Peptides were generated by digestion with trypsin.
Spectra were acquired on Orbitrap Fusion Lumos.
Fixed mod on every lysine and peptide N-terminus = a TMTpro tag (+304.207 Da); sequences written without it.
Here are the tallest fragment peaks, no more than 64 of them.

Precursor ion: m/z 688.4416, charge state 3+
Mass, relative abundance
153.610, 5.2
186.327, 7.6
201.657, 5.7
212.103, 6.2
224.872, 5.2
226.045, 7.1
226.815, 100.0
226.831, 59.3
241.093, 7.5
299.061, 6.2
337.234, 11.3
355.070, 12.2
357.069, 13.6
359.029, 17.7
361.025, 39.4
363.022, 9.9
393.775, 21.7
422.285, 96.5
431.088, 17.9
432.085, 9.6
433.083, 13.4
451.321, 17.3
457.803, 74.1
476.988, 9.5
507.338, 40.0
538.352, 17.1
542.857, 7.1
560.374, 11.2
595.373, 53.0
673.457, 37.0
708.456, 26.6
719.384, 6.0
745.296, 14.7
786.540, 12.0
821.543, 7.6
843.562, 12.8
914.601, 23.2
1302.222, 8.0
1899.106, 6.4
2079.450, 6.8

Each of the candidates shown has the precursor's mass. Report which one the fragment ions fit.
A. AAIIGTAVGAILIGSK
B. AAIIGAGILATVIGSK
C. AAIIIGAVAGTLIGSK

Candidate C. Matched b and y ions stand at 7 for A, 6 for B and 10 for C.

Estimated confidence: secure
Fragment matches:
* 451.321 = y1
* 538.352 = y2
* 560.374 = b3
* 595.373 = y3
* 673.457 = b4
* 708.456 = y4
* 786.540 = b5
* 821.543 = y5
* 843.562 = b6
* 914.601 = b7